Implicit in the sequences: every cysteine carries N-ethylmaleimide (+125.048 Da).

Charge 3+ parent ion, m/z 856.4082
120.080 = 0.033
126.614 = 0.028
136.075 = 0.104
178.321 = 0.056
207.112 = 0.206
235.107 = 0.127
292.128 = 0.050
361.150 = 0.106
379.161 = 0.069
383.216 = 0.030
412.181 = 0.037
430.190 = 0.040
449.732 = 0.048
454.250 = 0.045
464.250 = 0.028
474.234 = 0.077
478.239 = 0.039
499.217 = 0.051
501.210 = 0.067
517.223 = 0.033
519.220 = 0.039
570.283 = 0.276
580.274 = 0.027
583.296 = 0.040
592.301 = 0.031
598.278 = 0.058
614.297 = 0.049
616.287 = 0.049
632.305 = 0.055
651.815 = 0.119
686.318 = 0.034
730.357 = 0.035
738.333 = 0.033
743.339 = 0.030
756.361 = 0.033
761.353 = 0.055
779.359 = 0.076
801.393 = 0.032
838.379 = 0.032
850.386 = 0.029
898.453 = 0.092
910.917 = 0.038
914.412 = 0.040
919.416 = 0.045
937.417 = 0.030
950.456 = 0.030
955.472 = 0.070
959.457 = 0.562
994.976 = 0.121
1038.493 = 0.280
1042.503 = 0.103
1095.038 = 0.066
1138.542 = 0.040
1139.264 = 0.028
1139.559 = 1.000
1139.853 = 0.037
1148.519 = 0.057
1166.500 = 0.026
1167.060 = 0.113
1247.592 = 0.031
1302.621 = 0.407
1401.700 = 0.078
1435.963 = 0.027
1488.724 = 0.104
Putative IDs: {"SFGSISAPSSSASVYPSGPAFEAHAR": "firm"}
Chemical formula: C113H167N31O38
Monoisotopic mass: 2566.2088 Da
Precursor mass error: -2.4 ppm
Share of listed intensity explained: 82%
Cleavages seen: 19 of 25
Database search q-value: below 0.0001
Precursor neutral mass: 2566.203 Da
Assigned peaks:
F immonium: 120.080
Y immonium: 136.075
a2: 207.112
b2: 235.107
b3: 292.128
b4-H2O: 361.150
b4: 379.161
y3: 383.216
int PSSSA: 430.190
y8++: 449.732
y4: 454.250
b5-H2O: 474.234
y9++: 478.239
int PSSSAS: 517.223
y11++: 570.283
y5: 583.296
b7-H2O: 632.305
y12++: 651.815
y6: 730.357
y7: 801.393
y8: 898.453
y18++: 910.917
y19-H2O++: 950.456
y9: 955.472
y19++: 959.457
y20++: 994.976
y21++: 1038.493
y10: 1042.503
y22++: 1095.038
y23++: 1138.542
y11: 1139.559
b13-H2O: 1148.519
y24++: 1167.060
b14-H2O: 1247.592
y12: 1302.621
y13: 1401.700
y14: 1488.724

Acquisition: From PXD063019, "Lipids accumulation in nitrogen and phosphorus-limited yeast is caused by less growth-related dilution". Species listed for the study: Yarrowia lipolytica and Rhodotorula toruloides. Sample details: strain: IFO0880; material: cells; method: label-free data-dependent acquisition, Orbitrap Fusion Lumos. Peptides were produced with trypsin as the protease. Spectra were acquired by HCD fragmentation.